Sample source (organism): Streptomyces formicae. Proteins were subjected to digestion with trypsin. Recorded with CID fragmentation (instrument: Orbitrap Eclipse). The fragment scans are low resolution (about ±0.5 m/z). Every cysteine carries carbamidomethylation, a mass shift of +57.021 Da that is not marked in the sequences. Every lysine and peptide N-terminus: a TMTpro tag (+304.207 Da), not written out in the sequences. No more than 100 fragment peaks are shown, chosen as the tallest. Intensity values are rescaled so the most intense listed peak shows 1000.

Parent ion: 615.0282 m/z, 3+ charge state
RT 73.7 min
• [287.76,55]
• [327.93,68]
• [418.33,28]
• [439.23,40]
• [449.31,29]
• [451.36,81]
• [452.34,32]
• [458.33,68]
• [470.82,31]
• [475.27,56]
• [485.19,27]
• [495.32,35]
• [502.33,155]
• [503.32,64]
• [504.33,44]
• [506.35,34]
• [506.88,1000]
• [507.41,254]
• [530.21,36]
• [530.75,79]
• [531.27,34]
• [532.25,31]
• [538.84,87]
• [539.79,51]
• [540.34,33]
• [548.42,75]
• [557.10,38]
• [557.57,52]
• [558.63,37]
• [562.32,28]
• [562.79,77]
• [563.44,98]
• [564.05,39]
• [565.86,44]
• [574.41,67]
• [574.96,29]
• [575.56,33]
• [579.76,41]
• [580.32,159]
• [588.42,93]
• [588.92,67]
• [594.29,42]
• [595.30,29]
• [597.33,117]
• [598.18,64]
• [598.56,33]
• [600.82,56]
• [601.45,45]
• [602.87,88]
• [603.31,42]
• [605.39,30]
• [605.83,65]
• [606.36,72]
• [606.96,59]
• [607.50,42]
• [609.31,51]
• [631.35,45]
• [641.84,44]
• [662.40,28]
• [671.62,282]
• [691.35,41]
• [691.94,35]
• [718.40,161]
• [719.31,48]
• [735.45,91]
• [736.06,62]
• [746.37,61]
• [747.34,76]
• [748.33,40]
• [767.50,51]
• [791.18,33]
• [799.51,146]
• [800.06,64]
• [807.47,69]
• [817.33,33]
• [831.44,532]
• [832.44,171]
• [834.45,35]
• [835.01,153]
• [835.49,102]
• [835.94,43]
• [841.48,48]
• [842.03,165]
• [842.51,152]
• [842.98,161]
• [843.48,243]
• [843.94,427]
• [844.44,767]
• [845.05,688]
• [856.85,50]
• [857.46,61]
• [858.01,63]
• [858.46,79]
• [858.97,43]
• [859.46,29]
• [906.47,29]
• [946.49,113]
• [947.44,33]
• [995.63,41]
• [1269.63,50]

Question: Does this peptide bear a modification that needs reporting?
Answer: No reportable modification.

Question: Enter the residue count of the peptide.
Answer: Its length is 13 residues.

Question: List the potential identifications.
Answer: LRPLLDISEQQAR
Est. probability: 0.99

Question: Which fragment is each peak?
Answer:
418.33	b1
502.33	y4
503.32	y4 iso1
506.88	b6++
563.44	b7++
574.41	b2
631.35	y5
671.62	b9++ or b3
718.40	y6
719.31	y6 iso1
735.45	b10++
799.51	b11++
831.44	y7
832.44	y7 iso1
835.01	b12++
946.49	y8
947.44	y8 iso1
1269.63	y11

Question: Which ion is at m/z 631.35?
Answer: What appears at m/z 631.35 is y5, namely the last 5 residues (EQQAR), charge 1+.

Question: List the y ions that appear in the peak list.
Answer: y4, y5, y6, y7, y8 and y11.

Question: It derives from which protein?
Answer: Putative citrate synthase 2 (KY5_3574, A0A291QAD6), residues 92 to 104.

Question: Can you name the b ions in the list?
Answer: b1, b2, b6, b7, b10, b11 and b12.